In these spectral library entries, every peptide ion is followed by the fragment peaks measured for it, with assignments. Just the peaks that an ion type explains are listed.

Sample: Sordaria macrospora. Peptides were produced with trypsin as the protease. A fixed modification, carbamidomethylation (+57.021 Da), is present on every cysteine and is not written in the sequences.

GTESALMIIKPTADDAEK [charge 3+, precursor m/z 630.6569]
130.086 5 y1-17
141.065 21 b2-18
147.113 8 y1
159.077 19 b2
217.136 7 LM-28 internal
242.186 8 IK internal
245.131 12 LM internal
258.145 11 y2-18
270.108 13 b3-18
272.160 11 SAL internal
288.118 7 b3
316.168 4 ALM internal
347.193 7 y3
358.216 9 LMI internal
401.202 3 ESAL internal
403.201 9 SALM internal
423.695 5 y8^2
428.179 4 b5-18
429.252 4 ALMI internal
462.217 7 y4
487.741 6 y9^2
541.260 3 b6-18
600.827 5 y11^2
648.281 4 y6
666.345 15 y12^2
672.292 4 b7-18
722.886 8 y13^2
749.323 4 y7
758.405 9 y14^2
785.381 4 b8-18
801.923 16 y15^2
828.378 8 y8-18
846.384 100 y8
857.437 4 y16-18^2
866.444 11 y16^2
956.464 3 y9-18
974.479 32 y9
1087.565 35 y10
1200.653 17 y11
1331.692 7 y12
Confidence in the match: 99%

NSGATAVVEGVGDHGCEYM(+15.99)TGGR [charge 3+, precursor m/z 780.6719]
173.092 15 AT internal
175.119 14 y1
184.071 14 b2-18
185.056 15 b2-17
202.082 100 b2
241.093 14 b3-18
242.076 11 b3-17
259.104 67 b3
272.161 11 TAV internal
289.159 12 y3
301.149 9 GATA internal
330.140 32 b4
413.177 13 b5-18
484.214 12 b6-18
485.200 14 b6-17
502.228 11 b6
636.308 9 y6-64
700.302 14 y6
955.412 11 y18^2
973.929 9 y19-64^2
982.403 26 y9-64
1005.929 12 y19^2
1046.406 25 y9
1119.465 30 y10-64
1183.459 53 y10
1355.515 53 y12
1511.601 63 y14
1739.710 90 y16
1774.781 30 y17-64
1838.776 100 y17
Confidence in the match: 99%

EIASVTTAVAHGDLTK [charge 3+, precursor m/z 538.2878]
147.113 17 y1
215.139 100 a2
225.122 16 b2-18
243.133 17 b2
248.160 9 y2
256.129 14 TTA-18 internal
274.139 8 TTA internal
296.159 18 b3-18
361.245 12 y3
371.195 11 y7^2
383.191 11 b4-18
420.730 12 y8^2
533.294 26 y5
557.296 22 y11^2
670.352 60 y6
741.386 74 y7
840.459 80 y8
911.494 49 y9
1012.545 36 y10
1113.589 39 y11
Confidence in the match: 99%

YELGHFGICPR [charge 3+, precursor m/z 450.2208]
110.071 24 imm. H
120.081 7 imm. F
133.043 1 imm. C(cam)
136.076 100 imm. Y
167.093 6 GH-28 internal
175.119 4 y1
195.088 12 GH internal
255.145 5 y2-17
257.139 3 HF-28 internal
265.118 29 a2
272.172 8 y2
285.134 6 HF internal
293.113 9 b2
308.171 12 LGH internal
342.156 4 GHF internal
415.177 3 y3-17
432.202 11 y3
437.217 3 ELGH internal
443.720 17 y7^2
528.774 9 y9^2
545.286 6 y4
600.279 2 b5
602.310 58 y5
732.351 2 y6-17
749.376 76 y6
886.433 3 y7
943.452 20 y8
1167.572 21 y10-18
Confidence in the match: 99%

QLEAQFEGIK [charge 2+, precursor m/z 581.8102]
84.043 43 imm. E-18
84.081 20 imm. K-17
86.097 100 imm. L/I
101.071 62 a1
102.055 35 imm. E
120.081 19 imm. F
129.102 34 y1-18
130.087 22 y1-17
147.113 47 y1
214.155 17 a2
225.124 38 b2-17
242.149 15 b2
317.218 18 y3
353.182 23 b3-18
593.328 16 y5
704.362 7 y6-17
721.385 10 y6
792.427 60 y7
903.457 45 y8-18
921.460 21 y8
Confidence in the match: 99%

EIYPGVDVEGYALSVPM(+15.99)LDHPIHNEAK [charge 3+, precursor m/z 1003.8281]
215.139 38 a2
218.150 7 y2
225.122 5 b2-18
243.134 32 b2
254.150 12 PGV internal
292.129 4 GYA internal
318.144 4 YPG internal
369.176 32 PGVD internal
461.232 8 y4
468.246 9 PGVDV internal
597.287 15 PGVDVE internal
808.432 36 y7
858.926 3 y15^2
927.464 5 y8-18
945.490 27 y8
1060.507 8 y9
1118.543 4 y20^2
1173.589 5 y10
1176.063 3 y21^2
1302.623 10 y24^2
1400.654 4 y12-17
1417.688 100 y12
1603.792 10 y14
1716.851 3 y15
1943.977 5 y18-64
2137.032 12 y19
2604.276 44 y24
Confidence in the match: 99%